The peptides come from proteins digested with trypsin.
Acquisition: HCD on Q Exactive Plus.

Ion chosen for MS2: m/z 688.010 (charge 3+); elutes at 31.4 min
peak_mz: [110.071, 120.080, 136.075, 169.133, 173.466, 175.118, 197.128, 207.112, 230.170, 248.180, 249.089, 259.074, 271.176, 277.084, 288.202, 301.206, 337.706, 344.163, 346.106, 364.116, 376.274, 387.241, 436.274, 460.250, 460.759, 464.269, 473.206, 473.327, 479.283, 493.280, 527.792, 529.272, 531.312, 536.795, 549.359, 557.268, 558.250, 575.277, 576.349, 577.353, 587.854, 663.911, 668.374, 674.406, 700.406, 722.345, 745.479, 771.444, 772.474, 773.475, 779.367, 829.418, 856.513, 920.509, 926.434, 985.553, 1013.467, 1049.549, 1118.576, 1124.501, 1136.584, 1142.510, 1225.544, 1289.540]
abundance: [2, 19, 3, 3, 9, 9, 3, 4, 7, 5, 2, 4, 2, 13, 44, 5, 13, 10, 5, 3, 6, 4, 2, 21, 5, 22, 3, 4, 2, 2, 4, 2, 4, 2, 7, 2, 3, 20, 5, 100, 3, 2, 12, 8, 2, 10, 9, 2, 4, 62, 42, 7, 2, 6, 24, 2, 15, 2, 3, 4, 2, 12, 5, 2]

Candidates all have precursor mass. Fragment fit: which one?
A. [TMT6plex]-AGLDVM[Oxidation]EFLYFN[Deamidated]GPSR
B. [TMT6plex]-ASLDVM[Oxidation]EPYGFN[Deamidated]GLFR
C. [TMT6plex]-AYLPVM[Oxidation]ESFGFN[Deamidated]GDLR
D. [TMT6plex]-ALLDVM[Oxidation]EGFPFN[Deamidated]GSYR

[TMT6plex]-AYLPVM[Oxidation]ESFGFN[Deamidated]GDLR, candidate C.

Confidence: 99%
Assigned peaks: 120.080 immonium F | 136.075 immonium Y | 169.133 int PV-CO | 175.118 y1 | 197.128 int PV | 230.170 cleaved tag | 249.089 int M[Oxidation]E-CO | 259.074 int M[Oxidation]E-H2O | 271.176 y2-NH3 | 277.084 int M[Oxidation]E | 288.202 y2 | 301.206 b1 | 344.163 int PVM[Oxidation] | 346.106 int M[Oxidation]ES-H2O | 364.116 int M[Oxidation]ES | 436.274 a2 | 460.250 y4 | 464.269 b2 | 473.206 int PVM[Oxidation]E | 549.359 a3 | 557.268 y5-H2O | 558.250 y5-NH3 | 575.277 y5 | 577.353 b3 | 674.406 b4 | 722.345 y6 | 745.479 a5 | 773.475 b5 | 779.367 y7 | 856.513 b6-CH4SO | 920.509 b6 | 926.434 y8 | 985.553 b7-CH4SO | 1013.467 y9 | 1049.549 b7 | 1118.576 b8-H2O | 1124.501 y10-H2O | 1136.584 b8 | 1142.510 y10 | 1225.544 y11-CH4SO | 1289.540 y11